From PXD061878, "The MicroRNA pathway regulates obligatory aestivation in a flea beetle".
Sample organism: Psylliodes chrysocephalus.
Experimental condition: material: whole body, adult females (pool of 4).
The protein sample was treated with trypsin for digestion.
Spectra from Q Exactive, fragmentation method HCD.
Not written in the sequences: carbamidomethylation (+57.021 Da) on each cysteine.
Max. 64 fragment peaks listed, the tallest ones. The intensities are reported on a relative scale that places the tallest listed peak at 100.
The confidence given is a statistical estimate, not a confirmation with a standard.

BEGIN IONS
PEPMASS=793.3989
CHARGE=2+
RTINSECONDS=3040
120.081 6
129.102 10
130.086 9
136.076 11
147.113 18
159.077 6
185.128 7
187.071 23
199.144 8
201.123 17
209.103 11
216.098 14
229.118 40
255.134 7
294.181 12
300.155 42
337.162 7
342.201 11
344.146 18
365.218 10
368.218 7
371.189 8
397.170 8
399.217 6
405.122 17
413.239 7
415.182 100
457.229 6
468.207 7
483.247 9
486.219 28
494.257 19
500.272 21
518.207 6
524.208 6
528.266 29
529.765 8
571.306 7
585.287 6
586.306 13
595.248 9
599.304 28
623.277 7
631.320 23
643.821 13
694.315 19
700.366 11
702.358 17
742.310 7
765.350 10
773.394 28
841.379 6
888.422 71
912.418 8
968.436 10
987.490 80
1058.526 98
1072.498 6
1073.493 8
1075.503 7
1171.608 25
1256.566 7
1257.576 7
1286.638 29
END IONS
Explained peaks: 147.113 [y1 +K], 294.181 [y2 +F], 365.218 [y3 +A], 494.257 [y4 +E], 631.320 [y5 +H], 702.358 [y6 +A], 773.394 [y7 +A], 888.422 [y8 +D], 987.490 [y9 +V], 1058.526 [y10 +A], 529.765 [y10++], 1171.608 [y11 +L], 586.306 [y11++], 1286.638 [y12 +D], 643.821 [y12++], 700.366 [y13++ +I], 187.071 [b2 +AD], 300.155 [b3 +I], 415.182 [b4 +D], 528.266 [b5 +L], 599.304 [b6 +A], 129.102 [y1-H2O], 130.086 [y1-NH3], 397.170 [b4-H2O], 159.077 [a2], 500.272 [a5], 571.306 [a6], 185.128 [internal-LA], 201.123 [internal-DI-CO], 209.103 [internal-AH], 229.118 [internal-DI], 342.201 [internal-IDL], 344.146 [internal-DID], 413.239 [internal-IDLA], 457.229 [internal-DIDL], 120.081 [imm F]
Candidate: ADIDLAVDAAHEAFK, 0.99
Modifications: none
Backbone bonds with an ion: 13 of 14
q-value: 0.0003
Source protein: Aldehyde dehydrogenase domain-containing protein (PSYICH_LOCUS13986, A0A9P0GKG8)
Taxon: Psylliodes chrysocephalus
Neutral mass: 1584.783 Da
Order not shown by the fragments: A1-D2